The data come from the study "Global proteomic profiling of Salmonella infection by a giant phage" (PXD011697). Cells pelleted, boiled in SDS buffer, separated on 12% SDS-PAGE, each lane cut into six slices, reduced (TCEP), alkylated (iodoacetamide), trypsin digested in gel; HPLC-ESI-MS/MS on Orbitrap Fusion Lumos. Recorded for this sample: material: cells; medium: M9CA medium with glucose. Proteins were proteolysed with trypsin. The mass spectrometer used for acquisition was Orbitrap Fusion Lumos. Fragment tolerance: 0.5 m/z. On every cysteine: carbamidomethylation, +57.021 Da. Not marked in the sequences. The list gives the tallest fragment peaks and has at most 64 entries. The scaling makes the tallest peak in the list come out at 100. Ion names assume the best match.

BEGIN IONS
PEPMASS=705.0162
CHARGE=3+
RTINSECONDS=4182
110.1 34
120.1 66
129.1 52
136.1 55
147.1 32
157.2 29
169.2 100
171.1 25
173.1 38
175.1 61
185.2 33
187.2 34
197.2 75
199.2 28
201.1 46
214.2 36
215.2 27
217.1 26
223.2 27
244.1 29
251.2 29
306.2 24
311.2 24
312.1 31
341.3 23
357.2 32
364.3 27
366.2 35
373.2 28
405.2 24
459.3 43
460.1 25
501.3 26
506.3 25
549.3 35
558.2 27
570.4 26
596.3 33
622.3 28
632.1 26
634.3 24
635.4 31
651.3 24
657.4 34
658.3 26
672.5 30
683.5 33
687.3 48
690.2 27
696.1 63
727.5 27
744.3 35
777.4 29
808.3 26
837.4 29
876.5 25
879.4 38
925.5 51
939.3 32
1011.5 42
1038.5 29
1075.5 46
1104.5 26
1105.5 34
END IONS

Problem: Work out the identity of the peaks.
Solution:
175.1	y1
312.1	y2
459.3	y3
622.3	y4
808.3	y6
879.4	y7
1075.5	y9
251.2	b2
364.3	b3
549.3	b5
925.5	b8
1038.5	b9
223.2	a2
110.1	H immonium
120.1	F immonium
136.1	Y immonium

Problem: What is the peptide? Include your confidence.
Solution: {"HILANFDNLPVAGEYM[Oxidation]HR": "99%"}

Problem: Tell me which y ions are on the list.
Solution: y1, y2, y3, y4, y6, y7 and y9.

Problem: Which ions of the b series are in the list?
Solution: b2, b3, b5, b8 and b9.

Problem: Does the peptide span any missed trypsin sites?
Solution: No, none.